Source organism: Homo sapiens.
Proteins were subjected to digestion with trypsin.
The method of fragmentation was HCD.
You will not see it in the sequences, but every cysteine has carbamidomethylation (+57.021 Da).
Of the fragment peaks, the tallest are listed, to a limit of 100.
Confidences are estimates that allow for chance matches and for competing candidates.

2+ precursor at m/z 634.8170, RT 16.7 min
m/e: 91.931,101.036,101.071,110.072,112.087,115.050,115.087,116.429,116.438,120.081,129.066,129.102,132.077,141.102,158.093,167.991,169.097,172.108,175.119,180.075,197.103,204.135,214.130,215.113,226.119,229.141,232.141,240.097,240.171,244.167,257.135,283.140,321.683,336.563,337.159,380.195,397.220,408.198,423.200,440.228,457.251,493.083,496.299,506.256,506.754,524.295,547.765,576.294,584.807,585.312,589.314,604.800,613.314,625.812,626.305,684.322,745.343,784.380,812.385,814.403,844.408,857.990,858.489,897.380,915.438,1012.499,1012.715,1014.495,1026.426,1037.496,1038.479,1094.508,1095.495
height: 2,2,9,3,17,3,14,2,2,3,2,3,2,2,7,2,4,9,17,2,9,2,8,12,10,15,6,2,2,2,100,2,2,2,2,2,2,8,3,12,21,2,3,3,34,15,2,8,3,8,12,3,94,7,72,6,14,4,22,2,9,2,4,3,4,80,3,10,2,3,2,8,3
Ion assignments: 101.036 (b1), 101.071 (imm(Q)), 112.087 (imm(R-NH3)), 141.102 (internal PA-CO), 158.093 (y1-NH3), 169.097 (internal PA), 175.119 (y1), 214.130 (y2-H2O), 215.113 (y2-NH3), 226.119 (internal QP), 229.141 (a2), 232.141 (y2), 257.135 (b2), 283.140 (internal PQG), 337.159 (b3-NH3), 408.198 (b4-NH3), 440.228 (y4-NH3), 457.251 (y4), 496.299 (a5), 506.754 (y9(2+)), 524.295 (b5), 547.765 (b10(2+)), 576.294 (y10-NH3(2+)), 584.807 (y10(2+)), 585.312 (y5), 625.812 (precursor-H2O(2+)), 626.305 (precursor-NH3(2+)), 684.322 (b6), 745.343 (y6), 812.385 (b7), 844.408 (y7), 915.438 (y8), 1012.499 (y9), 1037.496 (b9), 1094.508 (b10)
Candidates, best first:
1. [+43.0058]-GRPAVCQPQGR [firm, 99%]
PTMs: carbamylation on the N-terminus
Intensity explained: 71%
Backbone bonds with an ion: 9 of 10
From protein: Keratinocyte proline-rich protein (KPRP, Q5T749)
Protein's organism: Homo sapiens
Measured neutral mass: 1267.619 Da
Order not shown by the fragments: P8-Q9